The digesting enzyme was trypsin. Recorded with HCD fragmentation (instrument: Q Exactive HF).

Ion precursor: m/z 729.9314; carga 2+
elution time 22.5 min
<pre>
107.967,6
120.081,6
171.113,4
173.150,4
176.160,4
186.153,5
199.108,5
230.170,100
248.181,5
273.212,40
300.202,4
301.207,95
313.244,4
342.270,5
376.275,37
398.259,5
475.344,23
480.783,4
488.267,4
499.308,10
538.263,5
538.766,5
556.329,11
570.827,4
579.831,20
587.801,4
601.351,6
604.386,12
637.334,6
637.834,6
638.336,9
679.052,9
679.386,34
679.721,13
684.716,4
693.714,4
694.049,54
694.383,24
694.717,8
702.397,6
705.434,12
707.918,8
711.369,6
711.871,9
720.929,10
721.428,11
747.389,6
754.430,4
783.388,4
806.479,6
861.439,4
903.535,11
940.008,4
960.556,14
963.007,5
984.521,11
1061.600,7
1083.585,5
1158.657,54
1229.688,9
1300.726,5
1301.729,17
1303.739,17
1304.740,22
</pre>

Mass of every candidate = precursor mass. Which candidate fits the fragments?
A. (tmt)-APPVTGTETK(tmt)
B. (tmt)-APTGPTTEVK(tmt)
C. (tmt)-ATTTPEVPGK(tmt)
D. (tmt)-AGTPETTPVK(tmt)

It's B: (tmt)-APTGPTTEVK(tmt). Ion types: b and y; matched: 7 for A, 18 for B, 5 for C and 9 for D.

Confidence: secure
Marked peaks: 376.275 (y1), 475.344 (y2), 604.386 (y3), 705.434 (y4), 806.479 (y5), 903.535 (y6), 960.556 (y7), 480.783 (y7^2), 1061.600 (y8), 1158.657 (y9), 579.831 (y9^2), 301.207 (b1), 398.259 (b2), 499.308 (b3), 556.329 (b4), 754.430 (b6), 984.521 (b8), 1083.585 (b9), 570.827 (y9-H2O^2), 273.212 (a1), 720.929 (precursor-H2O^2), 171.113 (internal-PT-CO), 199.108 (internal-PT), 230.170 (tag ion), 721.428 (precursor-H2O^2 isotope)